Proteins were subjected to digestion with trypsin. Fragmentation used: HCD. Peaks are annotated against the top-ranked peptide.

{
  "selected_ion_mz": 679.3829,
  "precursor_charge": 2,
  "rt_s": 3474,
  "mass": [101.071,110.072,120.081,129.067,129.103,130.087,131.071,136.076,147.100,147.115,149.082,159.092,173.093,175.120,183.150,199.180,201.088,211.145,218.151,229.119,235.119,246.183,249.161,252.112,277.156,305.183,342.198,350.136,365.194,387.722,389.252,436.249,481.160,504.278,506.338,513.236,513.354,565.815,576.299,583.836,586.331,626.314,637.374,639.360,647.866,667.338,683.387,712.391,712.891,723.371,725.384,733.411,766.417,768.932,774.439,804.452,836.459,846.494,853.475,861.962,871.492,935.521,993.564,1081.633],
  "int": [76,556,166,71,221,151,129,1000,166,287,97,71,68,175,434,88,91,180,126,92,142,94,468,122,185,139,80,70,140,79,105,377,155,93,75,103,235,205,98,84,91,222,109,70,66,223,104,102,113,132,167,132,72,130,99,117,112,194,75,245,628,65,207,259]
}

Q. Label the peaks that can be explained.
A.
110.072  imm H
120.081  imm F
129.103  y1-H2O
130.087  y1-NH3
147.115  y1
218.151  y2
305.183  y3
365.194  b3
565.815  y10++
733.411  y7
846.494  y8
993.564  y9

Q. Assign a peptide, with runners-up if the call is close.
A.
1. LNHFISDILSAK, probability 99%

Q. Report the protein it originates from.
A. Mitochondrial distribution and morphology protein 32 (MDM32, Q12171), residues 323 to 334.

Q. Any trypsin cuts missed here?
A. No site was missed.